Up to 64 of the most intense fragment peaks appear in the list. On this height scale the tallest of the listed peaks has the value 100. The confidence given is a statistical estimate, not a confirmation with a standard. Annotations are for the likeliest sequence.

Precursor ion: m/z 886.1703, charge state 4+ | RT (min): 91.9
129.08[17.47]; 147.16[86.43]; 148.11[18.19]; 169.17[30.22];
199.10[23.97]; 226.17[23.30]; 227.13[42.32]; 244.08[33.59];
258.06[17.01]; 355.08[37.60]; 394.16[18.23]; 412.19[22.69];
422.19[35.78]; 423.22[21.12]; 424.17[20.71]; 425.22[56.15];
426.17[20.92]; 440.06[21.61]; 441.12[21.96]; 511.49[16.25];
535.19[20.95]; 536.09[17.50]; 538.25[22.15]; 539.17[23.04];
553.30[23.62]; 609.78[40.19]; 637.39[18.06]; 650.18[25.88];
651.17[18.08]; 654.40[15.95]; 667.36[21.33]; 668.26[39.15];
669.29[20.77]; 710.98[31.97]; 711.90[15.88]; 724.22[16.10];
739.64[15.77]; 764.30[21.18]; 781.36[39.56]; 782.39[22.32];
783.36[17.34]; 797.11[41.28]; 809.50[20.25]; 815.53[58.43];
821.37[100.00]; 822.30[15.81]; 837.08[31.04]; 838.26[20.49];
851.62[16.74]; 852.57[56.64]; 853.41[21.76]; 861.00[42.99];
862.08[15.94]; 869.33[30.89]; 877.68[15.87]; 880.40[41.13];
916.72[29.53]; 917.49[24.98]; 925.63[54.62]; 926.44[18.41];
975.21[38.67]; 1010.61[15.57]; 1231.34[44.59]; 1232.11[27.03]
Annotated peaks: y1-H2O (129.08), y1 (147.16), b2 (244.08), y2-H2O (258.06), a4 (412.19), b4-H2O (422.19), b5-H2O (535.19), b5 (553.30), y10²⁺ (609.78), y5-NH3 (637.39), b6-H2O or y17³⁺ (650.18), y5 (654.40), y11²⁺ (667.36), b6 (668.26), b6+i (669.29), y12²⁺ (710.98), b7-NH3 (764.30), b7 (781.36), b7+i (782.39), y6 (783.36), y22³⁺ (821.37), y15²⁺ (861.00), b8 (880.40), y16²⁺ (925.63), y17²⁺ or b18²⁺ (975.21), y18²⁺ (1010.61), y22²⁺ (1231.34)
Leading candidate: ENPVLDIVSNPEQSAVEQGDSN[+0.9840]SSFNEHLKEK (confidence 0.85) or ENPVLDIVSNPEQSAVEQGDSNSSFN[+0.9840]EHLKEK (confidence 0.10)
The peaks do not settle the modification site.
PTMs: deamidation on N22
Formula: C149H233N41O59
Mass error: +0.8 ppm
Intensity explained: 49%
Bonds covered: 15 of 31

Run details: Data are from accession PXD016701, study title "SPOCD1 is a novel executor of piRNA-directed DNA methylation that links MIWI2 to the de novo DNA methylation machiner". In terms of species, the sample is from Mus musculus. Sample details: material: foetal testis; time: embryonic day 16.5; genotype: wild type; treatment: benzonase; extract: anti-HA immunoprecipitation. Cleaved with trypsin. The spectra come from Orbitrap Fusion Lumos, and fragmentation was by HCD. Fragments were measured at unit resolution, so match them within 0.5 m/z.